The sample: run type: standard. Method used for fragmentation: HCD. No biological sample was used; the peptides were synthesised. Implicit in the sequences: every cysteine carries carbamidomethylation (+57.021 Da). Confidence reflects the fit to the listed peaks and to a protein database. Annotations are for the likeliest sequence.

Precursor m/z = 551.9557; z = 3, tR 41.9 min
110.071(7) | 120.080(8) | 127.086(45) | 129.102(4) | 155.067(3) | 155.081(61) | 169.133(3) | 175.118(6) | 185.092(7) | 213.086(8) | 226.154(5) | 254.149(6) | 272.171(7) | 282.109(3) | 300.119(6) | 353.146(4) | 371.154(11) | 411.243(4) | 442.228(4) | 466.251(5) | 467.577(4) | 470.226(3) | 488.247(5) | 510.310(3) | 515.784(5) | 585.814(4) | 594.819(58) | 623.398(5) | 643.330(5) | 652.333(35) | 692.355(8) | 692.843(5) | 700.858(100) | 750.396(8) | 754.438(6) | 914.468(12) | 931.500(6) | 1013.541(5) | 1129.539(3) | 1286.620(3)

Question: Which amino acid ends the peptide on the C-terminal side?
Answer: R (arginine).

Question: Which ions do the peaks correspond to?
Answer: 127.086 (a2); 155.081 (b2); 175.118 (y1); 185.092 (internal PD-CO); 213.086 (internal PD); 226.154 (a3); 254.149 (b3); 272.171 (y2); 282.109 (internal PDS-H2O); 300.119 (internal PDS); 371.154 (internal PDSA); 411.243 (y3-NH3); 466.251 (y7²⁺); 467.577 (y12³⁺); 470.226 (internal PDSAV); 510.310 (y4-NH3); 515.784 (y8²⁺); 585.814 (y10-H2O²⁺); 594.819 (y10²⁺); 623.398 (y5-NH3); 643.330 (y11-H2O²⁺); 652.333 (y11²⁺); 700.858 (y12²⁺); 750.396 (y13²⁺); 754.438 (y6-NH3); 914.468 (y7-NH3); 931.500 (y7); 1013.541 (y8-NH3); 1286.620 (y11-NH3)

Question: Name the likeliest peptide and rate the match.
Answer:
* GPVPDSAVCMLVRPR - 0.99